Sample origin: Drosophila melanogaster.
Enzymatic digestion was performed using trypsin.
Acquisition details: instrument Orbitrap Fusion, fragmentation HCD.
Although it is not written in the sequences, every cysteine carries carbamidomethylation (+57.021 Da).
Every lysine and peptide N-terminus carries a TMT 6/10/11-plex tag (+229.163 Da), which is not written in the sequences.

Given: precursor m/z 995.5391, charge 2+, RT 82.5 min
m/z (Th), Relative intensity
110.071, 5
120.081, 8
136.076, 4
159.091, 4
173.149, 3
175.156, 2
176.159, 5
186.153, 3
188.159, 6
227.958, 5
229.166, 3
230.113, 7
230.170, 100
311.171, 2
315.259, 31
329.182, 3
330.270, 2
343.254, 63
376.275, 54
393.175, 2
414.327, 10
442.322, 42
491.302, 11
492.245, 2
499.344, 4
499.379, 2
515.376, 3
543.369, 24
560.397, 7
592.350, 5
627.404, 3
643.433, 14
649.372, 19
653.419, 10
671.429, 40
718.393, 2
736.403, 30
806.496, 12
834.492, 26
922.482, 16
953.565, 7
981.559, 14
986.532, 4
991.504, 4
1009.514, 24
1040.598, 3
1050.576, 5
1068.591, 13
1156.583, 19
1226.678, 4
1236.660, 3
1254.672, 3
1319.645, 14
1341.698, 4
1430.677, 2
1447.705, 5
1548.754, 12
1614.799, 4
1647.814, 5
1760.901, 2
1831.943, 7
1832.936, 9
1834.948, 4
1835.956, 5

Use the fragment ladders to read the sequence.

The precursor at m/z 995.5391, charge 2+, has a neutral mass of 1989.064 Da.

The y ladder begins at 19.018 (water plus a proton) and is read from the C-terminus:
y1 376.275: +357.257 = K(+229.16)
y2 491.302: +115.027 = D
y3 592.350: +101.048 = T
y4 649.372: +57.022 = G
y5 736.403: +87.031 = S
y6 922.482: +186.079 = W
y7 1009.514: +87.032 = S
y8 1156.583: +147.069 = F
y9 1319.645: +163.062 = Y
y10 1447.705: +128.060 = Q
y11 1548.754: +101.049 = T
y12 1647.814: +99.060 = V
What is left from the last y ion to MH+: 342.26 = L/I with the terminal +229.16

b ions, from the N-terminus, starting at a proton (1.007):
b1 343.254: +342.247 = L/I with the terminal +229.16
b2 442.322: +99.068 = V
b3 543.369: +101.047 = T
b4 671.429: +128.060 = Q
b5 834.492: +163.063 = Y
b6 981.559: +147.067 = F
b7 1068.591: +87.032 = S
b8 1254.672: +186.081 = W
b9 1341.698: +87.026 = S
b? 1614.799: +273.101 = a gap that may be C(+57.02) + L/I, or S + W (this step gives no order)
Gap from the last b ion to MH+ - H2O: 357.26 = K(+229.16)

Assigned peptide LVTQYFSWSGTDK, theoretical mass 1989.061 Da. The ladders do not distinguish L from I.

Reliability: 99%
Identified fragments: 230.170 [intact tag] | 343.254 [b1] | 376.275 [y1] | 442.322 [b2] | 671.429 [b4] | 315.259 [a1] | 736.403 [y5] | 834.492 [b5] | 1009.514 [y7] | 543.369 [b3] | 649.372 [y4] | 1156.583 [y8] | 922.482 [y6] | 981.559 [b6] | 1319.645 [y9] | 643.433 [a4] | 1068.591 [b7] | 1548.754 [y11] | 806.496 [a5] | 491.302 [y2] | 414.327 [a2] | 653.419 [b4-H2O] | 120.081 [immonium F] | 953.565 [a6] | 230.113 [int. TQ] | 1647.814 [y12] | 1050.576 [b7-H2O] | 1447.705 [y10] | 592.350 [y3] | 136.076 [immonium Y] | 986.532 [precursor-H2O 2+] | 1614.799 [b12] | 159.091 [immonium W] | 1341.698 [b9] | 1226.678 [a8] | 991.504 [y7-H2O] | 1254.672 [b8] | 515.376 [a3] | 329.182 [int. VTQ] | 1040.598 [a7] | 1236.660 [b8-H2O] | 718.393 [y5-H2O] | 393.175 [int. TQY] | 492.245 [int. VTQY] | 311.171 [int. VTQ-H2O] | 1430.677 [y10-NH3]